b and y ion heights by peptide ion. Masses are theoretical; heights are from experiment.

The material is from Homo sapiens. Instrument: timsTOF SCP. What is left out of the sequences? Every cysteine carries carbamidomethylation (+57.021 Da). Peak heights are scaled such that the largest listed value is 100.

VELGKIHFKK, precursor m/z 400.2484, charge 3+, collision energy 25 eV
<peaks>
342.202	100 b3
485.813	98 y8++
275.208	70 y2
429.271	70 y7++
422.276	62 y3
857.536	62 y7
672.419	46 y5
559.335	25 y4
</peaks>

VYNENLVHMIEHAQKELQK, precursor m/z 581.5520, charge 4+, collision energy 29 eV
<peaks>
491.277	100 y8++
677.861	93 y11++
506.225	68 b4
275.171	64 y2
844.489	63 y7
645.393	57 y5
852.467	57 y14++
517.298	46 y4
746.390	42 y12++
773.452	39 y6
1031.031	37 y17++
263.139	36 b2
388.255	32 y3
981.548	28 y8
909.488	27 y15++
974.009	24 y16++
</peaks>

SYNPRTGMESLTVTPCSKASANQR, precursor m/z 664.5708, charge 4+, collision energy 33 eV
<peaks>
559.772	100 y10++
659.830	50 y12++
562.245	49 b10++
610.296	41 y11++
1118.537	35 y10
309.653	33 b5++
710.354	31 y13++
646.327	29 y6
774.422	28 y7
575.290	27 y5
518.729	24 b9++
365.146	22 b3
488.258	22 y4
462.198	22 b4
776.369	22 b7
251.103	20 b2
1123.484	20 b10
431.230	19 y8++
417.220	18 y3
1236.568	14 b11
861.454	13 y8
907.409	9 b8
1021.484	9 y9
719.347	4 b6
</peaks>

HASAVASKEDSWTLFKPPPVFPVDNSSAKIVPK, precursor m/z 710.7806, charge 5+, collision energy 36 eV
<peaks>
296.135	100 b3
209.103	95 b2
367.172	90 b4
627.856	81 y12++
529.796	79 y10++
498.741	71 b10++
456.318	68 y4
685.820	68 b13++
244.166	62 y2
742.482	58 y7
415.261	54 y8++
542.257	52 b11++
343.234	49 y3
829.514	49 y8
537.278	48 b6
847.977	47 y16++
996.474	47 b10
466.241	39 b5
624.310	39 b7
752.405	35 b8
742.362	29 b14++
799.451	26 y15++
701.390	24 y13++
815.897	22 b15++
1254.705	22 y12
1075.057	9 b20++
</peaks>

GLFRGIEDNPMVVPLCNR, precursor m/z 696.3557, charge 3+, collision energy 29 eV
<peaks>
659.329	100 y5
379.703	78 y6++
550.280	73 b10++
857.466	72 y7
330.168	62 y5++
615.800	61 b11++
773.430	54 b7
562.277	53 y4
665.335	50 b12++
501.754	47 b9++
543.283	46 y9++
899.953	45 b16++
758.398	44 y6
1230.594	44 b11
289.162	40 y2
888.457	32 b8
1002.500	21 b9
449.193	20 y3
</peaks>

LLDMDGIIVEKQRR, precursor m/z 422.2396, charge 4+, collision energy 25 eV
<peaks>
464.788	100 y7++
607.354	54 y10++
549.841	43 y9++
678.366	42 b12++
730.388	42 y12++
672.874	35 y11++
645.291	30 b6
587.374	30 y4
408.246	28 y6++
342.202	23 b3
521.330	20 y8++
358.712	20 y5++
459.279	16 y3
294.190	15 y4++
815.485	5 y6
</peaks>

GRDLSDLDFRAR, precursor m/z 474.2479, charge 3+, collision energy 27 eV
<peaks>
644.300	100 b6
872.411	98 b8
389.222	89 y6++
275.166	87 y4++
442.241	85 b4
588.294	81 b10++
604.307	75 y10++
490.251	67 y8++
246.156	56 y2
664.353	56 y5
546.793	55 y9++
529.273	53 b5
549.326	50 y4
777.437	32 y6
214.130	24 b2
</peaks>

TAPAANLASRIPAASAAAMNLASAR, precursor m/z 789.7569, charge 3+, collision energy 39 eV
<peaks>
864.962	100 y18++
762.393	63 y7
833.430	60 y8
404.225	59 y4
829.444	58 y17++
904.467	55 y9
1049.563	48 y22++
333.188	46 y3
631.352	44 y6
978.526	43 y20++
732.402	41 b16++
1014.044	38 y21++
341.182	29 b4
517.309	28 y5
651.335	27 y14++
617.849	23 b13++
921.504	23 y19++
785.928	19 y16++
1062.536	19 y11
1066.600	19 b11
696.883	18 b15++
381.700	17 y7++
526.262	16 b6
531.772	15 y11++
246.156	15 y2
412.219	15 b5
452.737	14 y9++
533.804	14 b11++
767.920	13 b17++
567.290	13 y12++
270.145	12 b3
1098.089	12 y23++
1234.690	12 b13
316.180	11 y6++
653.367	10 b14++
582.330	10 b12++
639.346	9 b7
797.415	9 b9
477.262	9 b10++
707.877	8 y15++
488.256	8 y10++
868.959	7 b19++
1133.573	7 y12
975.504	7 y10
953.516	7 b10
1392.759	6 b15
982.523	6 b21++
803.439	6 b18++
1204.610	4 y13
1414.747	4 y15
710.383	3 b8
1301.663	2 y14
1463.797	2 b16
1133.608	2 y24++
</peaks>

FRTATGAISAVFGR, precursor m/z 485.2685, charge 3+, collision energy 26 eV
<peaks>
636.346	100 y6
379.209	67 y3
705.368	54 b7
818.452	48 b8
478.277	46 y4
634.331	43 b6
820.468	38 y8
549.314	29 y5
905.484	23 b9
405.224	18 b3
976.521	17 b10
877.489	15 y9
</peaks>